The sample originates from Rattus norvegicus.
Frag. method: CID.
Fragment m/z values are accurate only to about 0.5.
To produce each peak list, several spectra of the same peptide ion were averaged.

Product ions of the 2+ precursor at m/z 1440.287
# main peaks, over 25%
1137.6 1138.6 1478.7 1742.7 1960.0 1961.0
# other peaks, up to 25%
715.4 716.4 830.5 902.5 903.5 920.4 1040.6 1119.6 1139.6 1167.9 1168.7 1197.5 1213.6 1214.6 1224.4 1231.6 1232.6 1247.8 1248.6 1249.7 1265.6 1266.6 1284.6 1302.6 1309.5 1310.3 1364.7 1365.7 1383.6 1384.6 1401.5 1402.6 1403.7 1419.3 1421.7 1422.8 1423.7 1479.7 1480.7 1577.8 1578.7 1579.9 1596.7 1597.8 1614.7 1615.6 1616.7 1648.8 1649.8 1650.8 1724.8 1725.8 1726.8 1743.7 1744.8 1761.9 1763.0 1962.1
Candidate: FDGILGLGFPTLAVGGVQPPLDALVEQR
Conf.: 0.99
Lower-ranked matches: -
Mods: none; Molecular formula: C133H211N33O38; Theoretical neutral mass: 2878.5593 Da; Matched intensity: 82%; Backbone bonds with an ion: 14 of 27; Order not fixed by the main ion series: F1-D2, G3-L5, G6-F9, P10-T11, P20-L21, A23-R28
Peaks accounted for:
y6: 715.4
y7: 830.5
b9-H2O: 902.5
b9-H2O isotope: 903.5
b9: 920.4
y9: 1040.6
y10-H2O: 1119.6
y10: 1137.6
y10 isotope: 1138.6
y23^2+: 1167.9
b12-H2O: 1213.6
b12: 1231.6
b12 isotope: 1232.6
y11-NH3: 1248.6
y11-NH3 isotope: 1249.7
y11: 1265.6
y11 isotope: 1266.6
b13-H2O: 1284.6
b13: 1302.6
y26^2+: 1309.5
y12: 1364.7
y12 isotope: 1365.7
b14-H2O: 1383.6
b14-H2O isotope: 1384.6
y13: 1421.7
y13 isotope: 1422.8
y14: 1478.7
y14 isotope: 1479.7
y15: 1577.8
y15 isotope: 1578.7
b17-H2O: 1596.7
b17: 1614.7
b17 isotope: 1615.6
y16: 1648.8
y16 isotope: 1649.8
b18-H2O: 1724.8
b18: 1742.7
b18 isotope: 1743.7
y17: 1761.9
y17 isotope: 1763.0
y19: 1960.0
y19 isotope: 1961.0